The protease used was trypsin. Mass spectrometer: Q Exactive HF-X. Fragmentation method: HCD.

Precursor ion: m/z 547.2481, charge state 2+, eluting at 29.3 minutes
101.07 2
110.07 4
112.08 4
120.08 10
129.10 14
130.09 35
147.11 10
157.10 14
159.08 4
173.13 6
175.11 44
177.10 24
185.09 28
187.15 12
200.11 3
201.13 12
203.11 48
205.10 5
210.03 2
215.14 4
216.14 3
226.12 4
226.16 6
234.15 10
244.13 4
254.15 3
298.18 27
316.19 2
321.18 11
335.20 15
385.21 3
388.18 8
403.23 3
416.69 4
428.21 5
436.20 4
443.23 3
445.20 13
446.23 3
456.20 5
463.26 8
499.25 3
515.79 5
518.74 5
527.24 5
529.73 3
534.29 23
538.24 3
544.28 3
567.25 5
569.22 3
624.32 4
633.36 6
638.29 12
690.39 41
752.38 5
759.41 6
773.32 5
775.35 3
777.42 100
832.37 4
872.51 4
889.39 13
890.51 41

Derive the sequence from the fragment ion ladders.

Charge 2+ and m/z 547.2481 put the neutral mass of the precursor at 1092.482 Da.

y series, reading in from the C-terminus, initial value water plus a proton (19.018):
y1 147.11: +128.09 = K
y2 234.15: +87.04 = S
y3 321.18: +87.03 = S
y4 436.20: +115.02 = D
y5 567.25: +131.05 = M
y6 638.29: +71.04 = A
y7 775.35: +137.06 = H
y8 832.37: +57.02 = G
y9 889.39: +57.02 = G
From the final y ion to the full peptide (MH+): 204.10 = a gap (could be F + G, in either order)

b ladder from the N-terminus, baseline proton = 1.007:
b2 205.10: +204.09 = a gap (could be F + G, in either order)
b? 456.20: +251.10 = a gap (could be H + N, in either order)
b? 527.24: +71.04 = A
b? 773.32: +246.08 = a gap (could be D + M, in either order)
Delta (MH+ - H2O - last b): 302.16 = an unassigned stretch

These steps get as far as <204.09>GGHAMDSSK, leaving the gaps open.

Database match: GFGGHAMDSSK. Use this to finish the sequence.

The gap of 204.09 is GF, calculated 204.090.
Calculated mass 1092.466 Da; observed 1092.482 Da.

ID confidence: 99%
Labelled peaks:
* 110.07 = Imm-H
* 120.08 = Imm-F
* 129.10 = y_1-H2O
* 130.09 = y_1-NH3
* 147.11 = y_1
* 177.10 = a_2
* 205.10 = b_2
* 216.14 = y_2-H2O
* 234.15 = y_2
* 321.18 = y_3
* 388.18 = y_7^2
* 416.69 = y_8^2
* 428.21 = a_5
* 436.20 = y_4
* 456.20 = b_5
* 499.25 = a_6
* 518.74 = y_10^2
* 527.24 = b_6
* 567.25 = y_5
* 638.29 = y_6
* 773.32 = b_8
* 775.35 = y_7
* 832.37 = y_8
* 889.39 = y_9